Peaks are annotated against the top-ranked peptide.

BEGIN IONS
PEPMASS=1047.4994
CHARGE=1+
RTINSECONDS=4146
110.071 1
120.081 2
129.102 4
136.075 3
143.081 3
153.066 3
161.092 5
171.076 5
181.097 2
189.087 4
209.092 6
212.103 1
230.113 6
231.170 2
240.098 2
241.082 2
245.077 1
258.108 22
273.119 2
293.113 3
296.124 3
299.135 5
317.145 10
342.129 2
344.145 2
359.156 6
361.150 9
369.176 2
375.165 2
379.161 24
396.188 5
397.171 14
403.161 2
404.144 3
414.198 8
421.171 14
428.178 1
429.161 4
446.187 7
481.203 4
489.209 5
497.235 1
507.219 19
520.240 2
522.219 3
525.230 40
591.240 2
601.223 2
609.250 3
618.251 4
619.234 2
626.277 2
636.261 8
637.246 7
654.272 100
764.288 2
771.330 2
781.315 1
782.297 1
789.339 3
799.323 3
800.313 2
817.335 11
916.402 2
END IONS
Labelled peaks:
- y2 +VL, 231.170
- b2 +(-17.03)-QP, 209.092
- b3 +S, 296.124
- b4 +T, 397.171
- b5 +Q, 525.230
- b6 +E, 654.272
- b7 +Y, 817.335
- b8 +V, 916.402
- b4-H2O, 379.161
- b5-H2O, 507.219
- b6-H2O, 636.261
- b6-NH3, 637.246
- b7-H2O, 799.323
- b7-NH3, 800.313
- a2, 181.097
- a4, 369.176
- a5, 497.235
- a6, 626.277
- a7, 789.339
- ST-CO internal, 161.092
- ST-H2O internal, 171.076
- ST internal, 189.087
- TQ-H2O internal, 212.103
- TQ internal, 230.113
- QE-H2O internal, 240.098
- QE internal, 258.108
- EY internal, 293.113
- STQ-H2O internal, 299.135
- STQ internal, 317.145
- TQE internal, 359.156
- QEY-H2O internal, 403.161
- PSTQ internal, 414.198
- QEY internal, 421.171
- STQE internal, 446.187
- QEYV internal, 520.240
- TQEY internal, 522.219
- imm(Y), 136.075
Candidate: (-17.03)-QPSTQEYVL - 0.99
Mods: cyclisation to pyroglutamate on the N-terminus
Elemental formula: C47H70N10O17
Calculated monoisotopic mass: 1046.4920 Da
Species: Homo sapiens
Residues the ladder does not order: Q1-P2

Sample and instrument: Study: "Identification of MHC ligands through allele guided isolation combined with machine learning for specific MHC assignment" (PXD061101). Derived from Homo sapiens. The sample: strain: LP-1; material: cell line MHC class I immunopeptides; extract: 35% acetonitrile C18 elution. Digestion enzyme: none used. Setup: Q Exactive, HCD.